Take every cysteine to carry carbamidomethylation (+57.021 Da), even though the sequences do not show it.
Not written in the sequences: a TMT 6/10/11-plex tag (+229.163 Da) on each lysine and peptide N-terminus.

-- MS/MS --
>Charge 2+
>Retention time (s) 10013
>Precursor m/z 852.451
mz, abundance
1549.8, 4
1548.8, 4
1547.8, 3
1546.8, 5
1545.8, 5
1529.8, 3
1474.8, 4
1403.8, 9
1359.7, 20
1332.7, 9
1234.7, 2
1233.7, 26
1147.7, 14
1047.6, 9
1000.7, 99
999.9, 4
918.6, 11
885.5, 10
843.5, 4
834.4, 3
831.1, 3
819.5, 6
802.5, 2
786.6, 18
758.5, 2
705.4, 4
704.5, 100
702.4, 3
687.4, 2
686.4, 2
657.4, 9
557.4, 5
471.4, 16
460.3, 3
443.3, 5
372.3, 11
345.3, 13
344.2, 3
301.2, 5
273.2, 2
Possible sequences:
* AAVWEVDFPDVAR [0.99]
Intensity explained: 91%
Cleavages seen: 11 of 12
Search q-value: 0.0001
Source protein: tRNA wybutosine-synthesizing protein 4 (LCMT2, O60294)
Species: Homo sapiens
Residues whose order the peaks leave open: V11-A12
Fragment matches: y(3) = 345.3 | y(4) = 460.3 | y(5) = 557.4 | y(6) = 704.5 | y(7) = 819.5 | y(8) = 918.6 | y(9) = 1047.6 | y(10) = 1233.7 | y(11) = 1332.7 | y(12) = 1403.8 | y(12)(2+) = 702.4 | b(1) = 301.2 | b(2) = 372.3 | b(3) = 471.4 | b(4) = 657.4 | b(5) = 786.6 | b(6) = 885.5 | b(7) = 1000.7 | b(8) = 1147.7 | b(10) = 1359.7 | b(12) = 1529.8 | y(6)-H2O = 686.4 | y(6)-NH3 = 687.4 | y(7)-NH3 = 802.5 | a(1) = 273.2 | a(5) = 758.5 | precursor-H2O(2+) = 843.5 | y(6) isotope = 705.4 | y(10) isotope = 1234.7

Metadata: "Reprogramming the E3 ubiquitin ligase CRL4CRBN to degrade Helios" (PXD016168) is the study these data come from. organism=Homo sapiens. Sample conditions: run type: fraction series; strain: Jurkat; material: cells; health: T-cell acute lymphoblastic leukemia cell line; time: 4 hours; tmt channels: vehicle (DMSO) x3, ALV1 1 µM, ALV2 1 µM; fraction: 8. Digestion protease: trypsin. Which instrument and fragmentation? Orbitrap Fusion Lumos and CID. MS2 resolution: low (0.5 m/z tolerance).